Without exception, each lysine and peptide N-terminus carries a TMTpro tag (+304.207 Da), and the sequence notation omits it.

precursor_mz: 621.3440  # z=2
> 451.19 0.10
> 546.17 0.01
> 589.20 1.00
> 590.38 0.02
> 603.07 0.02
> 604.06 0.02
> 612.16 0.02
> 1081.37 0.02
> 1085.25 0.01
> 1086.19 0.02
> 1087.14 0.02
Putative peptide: QM(ox)SSLVTR (toss-up, 60%)
Measured neutral mass: 1240.673 Da
Annotation: nothing assigned

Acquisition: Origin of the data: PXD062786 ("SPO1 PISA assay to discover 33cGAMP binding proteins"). The sample is from Bacillus phage SPO1. The sample: material: phage-infected cell lysate; extract: soluble protein after heat treatment (PISA); multiplexed conditions: buffer control, 3′3′-cGAMP 200 µM, 3′3′-cGG 200 µM; heat gradient 48–58 °C. The proteins underwent trypsin digestion. The fragmentation method was CID, and the measurements were made on Orbitrap Eclipse. Fragment tolerance: 0.5 m/z.